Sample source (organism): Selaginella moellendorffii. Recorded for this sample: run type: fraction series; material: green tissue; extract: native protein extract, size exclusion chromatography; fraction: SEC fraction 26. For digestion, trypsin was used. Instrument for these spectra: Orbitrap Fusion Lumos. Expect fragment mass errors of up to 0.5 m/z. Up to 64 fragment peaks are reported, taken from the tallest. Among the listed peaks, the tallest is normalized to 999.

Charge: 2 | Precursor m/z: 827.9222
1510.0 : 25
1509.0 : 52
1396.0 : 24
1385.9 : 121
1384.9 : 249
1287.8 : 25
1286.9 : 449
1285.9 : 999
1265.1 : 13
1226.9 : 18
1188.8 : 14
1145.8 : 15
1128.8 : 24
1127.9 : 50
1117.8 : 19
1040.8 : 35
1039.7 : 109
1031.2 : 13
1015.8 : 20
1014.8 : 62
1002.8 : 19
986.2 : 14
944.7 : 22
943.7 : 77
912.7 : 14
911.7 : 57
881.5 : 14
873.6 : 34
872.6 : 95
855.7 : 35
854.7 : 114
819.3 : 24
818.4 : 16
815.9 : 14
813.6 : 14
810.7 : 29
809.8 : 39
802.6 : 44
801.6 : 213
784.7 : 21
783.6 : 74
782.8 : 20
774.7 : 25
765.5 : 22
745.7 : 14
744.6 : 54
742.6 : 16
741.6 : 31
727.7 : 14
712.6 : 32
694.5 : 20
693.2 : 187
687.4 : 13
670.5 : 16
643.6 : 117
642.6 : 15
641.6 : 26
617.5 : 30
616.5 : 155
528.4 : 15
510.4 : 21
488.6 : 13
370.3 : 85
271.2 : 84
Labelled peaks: {"774.7": "y6", "1285.9": "y11", "643.6": "y11^2+", "1384.9": "y12 +V", "693.2": "y12^2+", "271.2": "b3 +NGV", "370.3": "b4 +V", "1396.0": "b13", "1509.0": "b14 +L", "765.5": "b8-NH3", "819.3": "p-H2O^2+", "1286.9": "y11 isotope", "1385.9": "y12 isotope", "1510.0": "b14 isotope"}
Best match: NGVVPADEVTYSYLK (0.99)
Mods: none; Chemical formula: C75H115N17O25; Monoisotopic mass: 1653.8250 Da; Precursor mass error: +2.9 ppm; Intensity explained: 57%; Bonds covered: 5 of 14; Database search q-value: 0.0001; Observed mass: 1653.830 Da; Order not shown by the fragments: N1-V3, P5-V9, T10-Y13